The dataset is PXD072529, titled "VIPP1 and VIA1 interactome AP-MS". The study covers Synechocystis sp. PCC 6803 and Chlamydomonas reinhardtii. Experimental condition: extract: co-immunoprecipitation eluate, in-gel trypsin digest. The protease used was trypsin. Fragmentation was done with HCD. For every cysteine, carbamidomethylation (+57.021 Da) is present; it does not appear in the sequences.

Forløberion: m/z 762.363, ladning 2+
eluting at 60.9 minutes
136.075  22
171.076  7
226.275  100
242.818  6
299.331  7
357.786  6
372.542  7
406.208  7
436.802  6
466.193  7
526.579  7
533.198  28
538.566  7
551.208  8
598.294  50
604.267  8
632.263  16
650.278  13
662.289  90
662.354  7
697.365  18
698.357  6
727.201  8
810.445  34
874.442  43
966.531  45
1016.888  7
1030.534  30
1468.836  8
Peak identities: 662.289: y5; 598.294: y5-CH4SO; 966.531: y9-CH4SO; 874.442: y7; 810.445: y7-CH4SO; 1030.534: y9; 533.198: b6-H2O; 136.075: immonium Y; 697.365: y6-CH4SO; 632.263: b7-H2O; 650.278: b7; 551.208: b6
Call: ESGGYGVIVPQM(+15.99)RD
Assignment confidence: 90%
Molecular formula: C64H102N18O23S | Backbone bonds with an ion: 4 of 13 | Protein match: Sigma 54 modulation/S30EA ribosomal protein C-terminal domain-containing protein (CHLRE_05g237450v5, A0A2K3DSW0) | Protein positions: 272-285 | Species: Chlamydomonas reinhardtii | Neutral mass: 1522.711 Da | Order not fixed by the main ion series: E1-Y5, I8-V9, P10-D14